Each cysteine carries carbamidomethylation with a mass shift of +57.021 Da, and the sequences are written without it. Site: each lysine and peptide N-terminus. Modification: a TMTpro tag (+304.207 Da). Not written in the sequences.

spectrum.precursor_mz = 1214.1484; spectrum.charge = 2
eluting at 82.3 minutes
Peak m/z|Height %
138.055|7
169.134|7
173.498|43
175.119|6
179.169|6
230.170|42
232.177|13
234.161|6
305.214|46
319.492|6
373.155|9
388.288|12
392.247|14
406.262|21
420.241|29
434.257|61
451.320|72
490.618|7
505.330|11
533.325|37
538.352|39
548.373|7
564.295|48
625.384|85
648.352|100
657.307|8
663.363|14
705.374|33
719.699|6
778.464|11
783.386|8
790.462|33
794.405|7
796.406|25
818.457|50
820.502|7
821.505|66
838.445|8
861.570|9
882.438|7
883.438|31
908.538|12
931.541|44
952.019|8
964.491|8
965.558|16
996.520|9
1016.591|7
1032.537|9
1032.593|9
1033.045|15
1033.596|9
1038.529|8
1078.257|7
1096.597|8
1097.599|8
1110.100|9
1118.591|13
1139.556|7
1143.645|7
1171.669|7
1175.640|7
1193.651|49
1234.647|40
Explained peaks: 451.320 [y1 +K] | 538.352 [y2 +S] | 625.384 [y3 +S] | 821.505 [y5 +PV] | 908.538 [y6 +S] | 965.558 [y7 +G] | 1096.597 [y8 +M] | 1193.651 [y9 +P] | 434.257 [b1 +E] | 533.325 [b2 +V] | 648.352 [b3 +D] | 705.374 [b4 +G] | 818.457 [b5 +L] | 931.541 [b6 +L] | 1032.593 [b7 +T] | 1234.647 [b9 +SD] | 1175.640 [y9-H2O] | 406.262 [a1] | 505.330 [a2] | 790.462 [a5] | 373.155 [int PMGS] | 305.214 [cleaved tag] | 1033.596 [b7 M+1] | 1097.599 [y8 M+1]
Best match: EVDGLLTSDPMGSPVSSK
Chance of being right: 0.99
PTMs: only the fixed ones
Calculated mass: 2426.2860 Da
Precursor mass error: -1.5 ppm
Backbone bonds with an ion: 15 of 17
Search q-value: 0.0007
Precursor neutral mass: 2426.282 Da
Order not shown by the fragments: S8-D9, P14-V15

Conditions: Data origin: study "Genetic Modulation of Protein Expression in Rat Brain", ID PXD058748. The sample was prepared from Rattus norvegicus. Sample details: material: whole brain. Enzymatic digestion was performed using trypsin. The measurements used Orbitrap Fusion as the mass spectrometer and HCD for fragmentation.